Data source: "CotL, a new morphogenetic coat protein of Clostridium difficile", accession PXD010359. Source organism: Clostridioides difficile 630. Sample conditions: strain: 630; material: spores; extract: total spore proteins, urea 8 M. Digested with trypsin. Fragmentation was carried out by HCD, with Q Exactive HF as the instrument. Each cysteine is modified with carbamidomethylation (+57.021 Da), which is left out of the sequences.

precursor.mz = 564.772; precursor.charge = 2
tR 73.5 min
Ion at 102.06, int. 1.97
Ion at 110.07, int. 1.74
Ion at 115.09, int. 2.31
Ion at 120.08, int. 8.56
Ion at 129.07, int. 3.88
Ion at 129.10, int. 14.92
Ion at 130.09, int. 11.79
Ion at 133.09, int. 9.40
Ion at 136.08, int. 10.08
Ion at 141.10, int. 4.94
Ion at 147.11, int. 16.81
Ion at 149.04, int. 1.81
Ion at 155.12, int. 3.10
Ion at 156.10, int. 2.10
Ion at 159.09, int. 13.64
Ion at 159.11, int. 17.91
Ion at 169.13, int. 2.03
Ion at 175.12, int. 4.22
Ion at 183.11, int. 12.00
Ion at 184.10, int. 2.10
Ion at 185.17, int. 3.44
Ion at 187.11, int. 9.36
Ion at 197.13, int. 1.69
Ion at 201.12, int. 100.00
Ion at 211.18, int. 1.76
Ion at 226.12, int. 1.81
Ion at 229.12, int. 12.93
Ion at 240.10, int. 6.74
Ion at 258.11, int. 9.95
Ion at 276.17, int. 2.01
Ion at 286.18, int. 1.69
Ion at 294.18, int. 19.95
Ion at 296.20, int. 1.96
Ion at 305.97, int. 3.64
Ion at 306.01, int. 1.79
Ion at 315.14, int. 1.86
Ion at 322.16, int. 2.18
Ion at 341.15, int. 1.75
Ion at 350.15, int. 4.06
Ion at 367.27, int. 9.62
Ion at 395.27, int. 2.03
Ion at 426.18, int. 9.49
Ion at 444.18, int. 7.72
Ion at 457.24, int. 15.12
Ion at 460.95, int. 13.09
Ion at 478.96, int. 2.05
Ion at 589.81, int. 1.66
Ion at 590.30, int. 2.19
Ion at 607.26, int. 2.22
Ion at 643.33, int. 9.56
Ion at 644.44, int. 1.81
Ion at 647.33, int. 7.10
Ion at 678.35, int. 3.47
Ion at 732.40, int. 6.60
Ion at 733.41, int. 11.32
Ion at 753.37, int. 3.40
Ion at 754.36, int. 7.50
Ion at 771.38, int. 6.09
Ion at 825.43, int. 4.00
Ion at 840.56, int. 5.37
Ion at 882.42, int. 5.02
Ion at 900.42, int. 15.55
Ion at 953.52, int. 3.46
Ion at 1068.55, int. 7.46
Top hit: DLEQWYFK [0.99]
Modifications: none | Calculated mass: 1127.5288 Da | Matched intensity: 58% | Bond coverage: 6 of 7 | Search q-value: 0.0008 | Neutral mass: 1127.529 Da | Order not shown by the fragments: D1-L2
Assigned peaks: 102.06 [immonium E], 120.08 [immonium F], 129.10 [y1-H2O], 130.09 [y1-NH3], 136.08 [immonium Y], 147.11 [y1], 159.09 [immonium W], 201.12 [a2], 229.12 [b2], 240.10 [int EQ-H2O], 258.11 [int EQ], 276.17 [y2-H2O], 294.18 [y2], 315.14 [int QW], 350.15 [int WY], 457.24 [y3], 607.26 [int EQWY], 643.33 [y4], 771.38 [y5], 882.42 [y6-H2O], 900.42 [y6]